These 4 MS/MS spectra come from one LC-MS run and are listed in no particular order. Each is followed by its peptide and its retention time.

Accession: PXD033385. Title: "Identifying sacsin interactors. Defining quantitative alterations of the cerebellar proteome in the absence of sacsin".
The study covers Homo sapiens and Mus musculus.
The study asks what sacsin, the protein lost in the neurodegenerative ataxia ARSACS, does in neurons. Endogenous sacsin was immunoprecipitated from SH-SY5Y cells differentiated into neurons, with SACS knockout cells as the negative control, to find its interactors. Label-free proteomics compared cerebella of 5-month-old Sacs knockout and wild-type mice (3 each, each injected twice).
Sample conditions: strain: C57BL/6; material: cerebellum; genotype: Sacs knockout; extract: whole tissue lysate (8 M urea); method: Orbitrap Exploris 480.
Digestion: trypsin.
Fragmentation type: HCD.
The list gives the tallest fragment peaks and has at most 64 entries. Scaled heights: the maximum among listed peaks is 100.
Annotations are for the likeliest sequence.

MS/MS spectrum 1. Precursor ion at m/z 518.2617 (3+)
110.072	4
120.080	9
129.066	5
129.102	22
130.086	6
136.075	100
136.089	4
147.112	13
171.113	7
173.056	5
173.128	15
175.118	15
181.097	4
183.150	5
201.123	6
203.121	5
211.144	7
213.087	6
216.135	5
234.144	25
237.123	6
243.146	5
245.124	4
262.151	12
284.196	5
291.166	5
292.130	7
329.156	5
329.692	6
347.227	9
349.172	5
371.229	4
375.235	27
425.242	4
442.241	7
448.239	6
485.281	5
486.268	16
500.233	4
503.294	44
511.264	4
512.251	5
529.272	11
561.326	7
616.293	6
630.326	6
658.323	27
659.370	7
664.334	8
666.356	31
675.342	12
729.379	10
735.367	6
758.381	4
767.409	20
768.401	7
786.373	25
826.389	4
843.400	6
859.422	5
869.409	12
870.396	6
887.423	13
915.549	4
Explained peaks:
- y1, 175.118
- y2, 262.151
- y3, 375.235
- y4, 503.294
- y5, 666.356
- y6, 767.409
- y7(2+), 448.239
- b1, 173.056
- b2, 329.156
- b3, 442.241
- b4, 529.272
- b5, 658.323
- b6, 786.373
- b7, 887.423
- y2-NH3, 245.124
- y4-H2O, 485.281
- y4-NH3, 486.268
- y4-H2O(2+), 243.146
- b4-H2O, 511.264
- b7-H2O, 869.409
- b7-NH3, 870.396
- a6, 758.381
- a7, 859.422
- precursor-H2O(3+), 512.251
- int. IS-CO, 173.128
- int. IS, 201.123
- int. YQ, 292.130
- imm(Y), 136.075
Likeliest peptide: (carb)-ERISEQTYQLSR 85%
Elution time: 35.7 minutes

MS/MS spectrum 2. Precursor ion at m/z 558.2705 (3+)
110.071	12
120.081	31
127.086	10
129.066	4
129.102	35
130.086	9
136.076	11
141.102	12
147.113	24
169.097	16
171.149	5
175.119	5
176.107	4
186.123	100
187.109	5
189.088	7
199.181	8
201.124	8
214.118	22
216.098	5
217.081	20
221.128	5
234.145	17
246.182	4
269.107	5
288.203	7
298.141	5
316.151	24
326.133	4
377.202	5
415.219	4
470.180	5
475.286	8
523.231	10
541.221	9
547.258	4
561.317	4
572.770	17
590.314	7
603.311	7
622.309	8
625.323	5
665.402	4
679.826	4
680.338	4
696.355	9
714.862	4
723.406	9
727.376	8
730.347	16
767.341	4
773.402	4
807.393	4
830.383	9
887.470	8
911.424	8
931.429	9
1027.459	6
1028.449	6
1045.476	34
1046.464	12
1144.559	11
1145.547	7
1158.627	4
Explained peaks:
- y1, 147.113
- y2, 234.145
- y5, 475.286
- y6, 590.314
- y7, 727.376
- y8, 830.383
- y9, 931.429
- y10, 1045.476
- y10(2+), 523.231
- y11, 1144.559
- y11(2+), 572.770
- y12(2+), 622.309
- y13(2+), 679.826
- y14(2+), 730.347
- b2, 214.118
- y1-H2O, 129.102
- y1-NH3, 130.086
- y10-H2O, 1027.459
- y10-NH3, 1028.449
- b3-NH3, 298.141
- a2, 186.123
- int. AG, 129.066
- int. TD-CO, 189.088
- int. VT, 201.124
- int. NT, 216.098
- int. TD, 217.081
- int. VTD, 316.151
- int. VTDV, 415.219
- imm(H), 110.071
Likeliest peptide: NVTDVVNTCHDAGISK 99%
Elution time: 37.4 minutes

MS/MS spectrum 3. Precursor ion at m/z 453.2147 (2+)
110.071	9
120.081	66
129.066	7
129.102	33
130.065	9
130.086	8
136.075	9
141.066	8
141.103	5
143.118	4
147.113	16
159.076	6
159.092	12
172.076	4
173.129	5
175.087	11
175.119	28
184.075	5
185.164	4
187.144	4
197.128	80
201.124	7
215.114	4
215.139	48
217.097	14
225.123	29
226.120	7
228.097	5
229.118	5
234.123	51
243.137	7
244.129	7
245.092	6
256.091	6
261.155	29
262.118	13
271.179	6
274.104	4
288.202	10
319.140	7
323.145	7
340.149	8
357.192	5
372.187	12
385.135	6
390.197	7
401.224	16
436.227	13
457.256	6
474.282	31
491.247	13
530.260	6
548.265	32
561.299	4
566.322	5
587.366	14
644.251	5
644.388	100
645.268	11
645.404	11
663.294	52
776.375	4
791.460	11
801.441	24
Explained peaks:
- y1, 147.113
- y2, 261.155
- y3, 390.197
- y4, 491.247
- y5, 548.265
- y6, 663.294
- y7, 776.375
- b2, 243.137
- b6, 645.268
- y1-H2O, 129.102
- y1-NH3, 130.086
- y2-NH3, 244.129
- y3-H2O, 372.187
- y5-H2O, 530.260
- y6-H2O(2+), 323.145
- b2-H2O, 225.123
- b3-H2O, 340.149
- a2, 215.139
- int. DGT-H2O, 256.091
- int. DGT, 274.104
Likeliest peptide: ELDGTENK 99%
Elution time: 60.3 minutes

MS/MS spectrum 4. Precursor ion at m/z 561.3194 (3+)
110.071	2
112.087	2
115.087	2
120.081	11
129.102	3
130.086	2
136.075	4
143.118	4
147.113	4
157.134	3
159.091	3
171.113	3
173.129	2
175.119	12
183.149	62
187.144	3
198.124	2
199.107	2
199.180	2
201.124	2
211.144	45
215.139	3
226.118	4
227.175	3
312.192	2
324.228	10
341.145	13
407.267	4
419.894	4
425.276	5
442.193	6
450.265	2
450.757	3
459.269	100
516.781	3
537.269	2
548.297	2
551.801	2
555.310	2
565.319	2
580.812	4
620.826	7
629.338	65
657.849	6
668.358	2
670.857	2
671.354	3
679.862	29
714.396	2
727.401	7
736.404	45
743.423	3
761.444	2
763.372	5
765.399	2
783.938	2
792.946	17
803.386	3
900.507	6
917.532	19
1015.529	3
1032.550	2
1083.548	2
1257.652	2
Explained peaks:
- y1, 175.119
- y4, 565.319
- y8, 917.532
- y8(2+), 459.269
- y9, 1032.550
- y9(2+), 516.781
- y10(2+), 580.812
- y11(2+), 629.338
- y12(2+), 679.862
- y13(2+), 736.404
- y14(2+), 792.946
- b2, 211.144
- b3, 324.228
- b4, 425.276
- y4-NH3, 548.297
- y8-NH3, 900.507
- y8-H2O(2+), 450.265
- y8-NH3(2+), 450.757
- y9-NH3, 1015.529
- y11-NH3(2+), 620.826
- y12-H2O(2+), 670.857
- y12-NH3(2+), 671.354
- y13-H2O(2+), 727.401
- y14-H2O(2+), 783.938
- b4-H2O, 407.267
- a2, 183.149
- precursor-H2O(3+), 555.310
- int. TP-CO, 171.113
- int. LS-CO, 173.129
- int. LT-CO, 187.144
- int. PQ-CO, 198.124
- int. TP, 199.107
- int. LL-CO, 199.180
- int. LS, 201.124
- int. LT, 215.139
- int. PQ, 226.118
- int. LL, 227.175
- int. LTP, 312.192
- int. PQD, 341.145
- int. TPQD, 442.193
- imm(R-NH3), 112.087
- imm(F), 120.081
Likeliest peptide: PLLTPQDPAALSFRR 99%
Elution time: 52.6 minutes